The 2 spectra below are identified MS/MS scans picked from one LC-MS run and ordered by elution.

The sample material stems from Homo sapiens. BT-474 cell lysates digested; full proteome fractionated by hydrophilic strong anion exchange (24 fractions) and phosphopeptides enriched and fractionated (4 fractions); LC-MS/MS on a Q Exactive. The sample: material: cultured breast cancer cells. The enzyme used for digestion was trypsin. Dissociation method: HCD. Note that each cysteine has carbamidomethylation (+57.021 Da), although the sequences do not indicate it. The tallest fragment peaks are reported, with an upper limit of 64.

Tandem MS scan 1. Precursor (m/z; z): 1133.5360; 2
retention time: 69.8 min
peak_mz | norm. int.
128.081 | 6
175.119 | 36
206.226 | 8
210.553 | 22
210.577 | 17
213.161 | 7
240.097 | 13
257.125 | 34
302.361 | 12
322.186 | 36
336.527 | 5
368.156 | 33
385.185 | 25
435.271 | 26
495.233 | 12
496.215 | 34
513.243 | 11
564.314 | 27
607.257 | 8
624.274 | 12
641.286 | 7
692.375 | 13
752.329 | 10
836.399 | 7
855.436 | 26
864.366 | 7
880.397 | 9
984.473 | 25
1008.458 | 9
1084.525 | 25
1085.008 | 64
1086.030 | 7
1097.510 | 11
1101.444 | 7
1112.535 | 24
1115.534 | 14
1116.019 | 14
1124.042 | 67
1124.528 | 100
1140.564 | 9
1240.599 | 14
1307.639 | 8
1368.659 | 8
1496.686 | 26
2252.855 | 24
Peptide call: QQQQQQQQQQEYQELFR via the M+1 peak, probability 90%
Matched intensity: 69%
Bond coverage: 14 of 16
From protein: Serine/threonine-protein kinase SIK3 (SIK3, Q9Y2K2)
Order not shown by the fragments: none
Peak annotations: [(175.119, "y1"), (240.097, "b2-NH3"), (257.125, "b2"), (322.186, "y2"), (368.156, "b3-NH3"), (385.185, "b3"), (435.271, "y3"), (495.233, "b4-H2O"), (496.215, "b4-NH3"), (513.243, "b4"), (564.314, "y4"), (624.274, "b5-NH3"), (692.375, "y5"), (752.329, "b6-NH3"), (855.436, "y6"), (880.397, "b7-NH3"), (984.473, "y7"), (1008.458, "b8-NH3"), (1112.535, "y8"), (1124.042, "precursor-H2O(2+)"), (1124.528, "precursor-NH3(2+)"), (1240.599, "y9"), (1368.659, "y10"), (1496.686, "y11")]

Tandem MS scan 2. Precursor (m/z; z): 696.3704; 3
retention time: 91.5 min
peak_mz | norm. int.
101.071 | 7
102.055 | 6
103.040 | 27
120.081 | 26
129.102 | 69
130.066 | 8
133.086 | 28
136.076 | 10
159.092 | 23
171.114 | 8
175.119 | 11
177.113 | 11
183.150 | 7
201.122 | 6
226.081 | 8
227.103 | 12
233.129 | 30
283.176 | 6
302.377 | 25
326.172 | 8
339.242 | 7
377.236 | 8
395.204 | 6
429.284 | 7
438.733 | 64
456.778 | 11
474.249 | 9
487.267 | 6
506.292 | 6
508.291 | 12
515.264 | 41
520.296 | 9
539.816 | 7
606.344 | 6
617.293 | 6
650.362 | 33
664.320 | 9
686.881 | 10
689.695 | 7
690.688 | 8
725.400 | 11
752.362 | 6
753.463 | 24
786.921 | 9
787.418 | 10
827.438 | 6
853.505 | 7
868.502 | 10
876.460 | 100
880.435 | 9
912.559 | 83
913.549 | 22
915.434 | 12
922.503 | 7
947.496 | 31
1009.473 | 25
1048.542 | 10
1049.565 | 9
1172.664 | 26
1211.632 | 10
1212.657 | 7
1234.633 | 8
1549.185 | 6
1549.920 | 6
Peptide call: (pyro)-QGAKFPIKWTAPEAALYGR, probability 99%
Matched intensity: 45%
Bond coverage: 10 of 18
Order not shown by the fragments: Q1-F5, P6-I7, P12-E13, Y17-G18
Peak annotations: [(101.071, "Q immonium"), (102.055, "E immonium"), (120.081, "F immonium"), (136.076, "Y immonium"), (159.092, "W immonium"), (175.119, "y1"), (227.103, "internal PE"), (339.242, "internal PIK"), (395.204, "y3"), (438.733, "y8(2+)"), (474.249, "y9(2+)"), (487.267, "a5"), (508.291, "y4"), (515.264, "b5"), (520.296, "b9(2+)"), (606.344, "b11(2+)"), (650.362, "y6"), (690.688, "precursor-NH3(3+)"), (725.400, "b7"), (786.921, "y14(2+)"), (787.418, "y14(2+)+i"), (853.505, "b8"), (876.460, "y8"), (947.496, "y9"), (1048.542, "y10"), (1234.633, "y11")]